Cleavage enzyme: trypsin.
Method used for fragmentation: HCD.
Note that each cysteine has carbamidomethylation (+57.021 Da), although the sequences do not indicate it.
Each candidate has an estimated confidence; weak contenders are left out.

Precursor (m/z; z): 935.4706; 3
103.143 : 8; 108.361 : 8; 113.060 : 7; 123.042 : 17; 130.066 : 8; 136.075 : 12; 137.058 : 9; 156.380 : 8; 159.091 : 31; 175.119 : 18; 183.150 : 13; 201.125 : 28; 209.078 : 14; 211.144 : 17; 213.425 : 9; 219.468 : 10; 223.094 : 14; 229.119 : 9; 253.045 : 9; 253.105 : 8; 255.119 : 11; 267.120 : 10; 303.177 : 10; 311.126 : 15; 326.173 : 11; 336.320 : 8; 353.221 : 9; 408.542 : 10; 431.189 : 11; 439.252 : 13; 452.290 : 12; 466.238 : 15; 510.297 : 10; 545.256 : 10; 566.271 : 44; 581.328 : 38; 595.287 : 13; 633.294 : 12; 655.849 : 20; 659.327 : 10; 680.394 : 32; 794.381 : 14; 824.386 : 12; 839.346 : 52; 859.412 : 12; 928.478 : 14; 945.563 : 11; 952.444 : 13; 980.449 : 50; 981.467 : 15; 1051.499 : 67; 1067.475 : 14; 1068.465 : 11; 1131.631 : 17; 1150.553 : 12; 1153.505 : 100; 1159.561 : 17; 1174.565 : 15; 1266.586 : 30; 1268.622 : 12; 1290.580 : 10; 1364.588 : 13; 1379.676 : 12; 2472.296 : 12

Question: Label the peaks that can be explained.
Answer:
- y1, 175.119
- y2, 303.177
- y3, 466.238
- y4, 595.287
- y6, 839.346
- y7, 952.444
- y9, 1153.505
- y10, 1266.586
- y11, 1379.676
- b2, 229.119
- b3, 326.173
- b4, 439.252
- b5, 510.297
- b6, 581.328
- b7, 680.394
- y22-H2O++, 1174.565
- a2, 201.125
- PLAA internal, 353.221
- PLAAV internal, 452.290
- immonium Y, 136.075

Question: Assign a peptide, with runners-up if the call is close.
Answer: DLPLAAVDLSTGGSQLLSNLDEEYQR (confidence 99%)

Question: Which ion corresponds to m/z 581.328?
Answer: The signal at m/z 581.328 is annotated b6: the first 6 residues (DLPLAA), charge 1+.

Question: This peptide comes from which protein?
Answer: Transmembrane protein 266 (Tmem266, D3ZYW8), residues 41 to 66.